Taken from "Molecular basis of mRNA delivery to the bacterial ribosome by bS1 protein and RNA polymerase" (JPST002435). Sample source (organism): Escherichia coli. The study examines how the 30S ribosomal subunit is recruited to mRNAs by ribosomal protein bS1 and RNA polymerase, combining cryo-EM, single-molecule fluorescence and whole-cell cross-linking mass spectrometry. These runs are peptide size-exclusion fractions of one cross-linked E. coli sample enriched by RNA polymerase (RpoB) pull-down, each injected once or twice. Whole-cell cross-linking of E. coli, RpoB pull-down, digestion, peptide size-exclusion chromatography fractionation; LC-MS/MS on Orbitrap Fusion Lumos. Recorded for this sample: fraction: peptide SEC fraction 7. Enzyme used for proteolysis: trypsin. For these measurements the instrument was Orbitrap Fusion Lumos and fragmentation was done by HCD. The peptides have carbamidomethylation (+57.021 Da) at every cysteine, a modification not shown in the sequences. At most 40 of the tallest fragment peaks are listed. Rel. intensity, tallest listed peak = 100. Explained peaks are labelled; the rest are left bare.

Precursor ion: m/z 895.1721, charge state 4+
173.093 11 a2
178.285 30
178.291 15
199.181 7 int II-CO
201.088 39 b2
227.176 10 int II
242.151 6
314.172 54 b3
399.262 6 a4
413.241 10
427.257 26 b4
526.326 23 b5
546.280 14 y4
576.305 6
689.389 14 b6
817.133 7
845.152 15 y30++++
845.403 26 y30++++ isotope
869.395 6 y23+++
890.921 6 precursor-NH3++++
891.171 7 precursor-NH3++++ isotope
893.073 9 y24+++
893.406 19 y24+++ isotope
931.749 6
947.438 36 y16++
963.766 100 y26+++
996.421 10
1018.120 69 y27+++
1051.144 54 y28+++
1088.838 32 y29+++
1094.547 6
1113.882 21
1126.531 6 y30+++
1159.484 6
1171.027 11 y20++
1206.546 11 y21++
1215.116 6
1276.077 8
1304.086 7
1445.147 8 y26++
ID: AEIIVYPDAGHAFNADYRPSYHAASAEDGWQR
P(correct): 90%
Monoisotopic mass: 3576.6447 Da
Precursor mass error: +4.1 ppm
Intensity explained: 81%
Bonds covered: 11 of 31
Taxon: Escherichia coli
Order not shown by the fragments: A1-E2, P7-D8, G10-H11, F13-D16, Y17-D28, G29-R32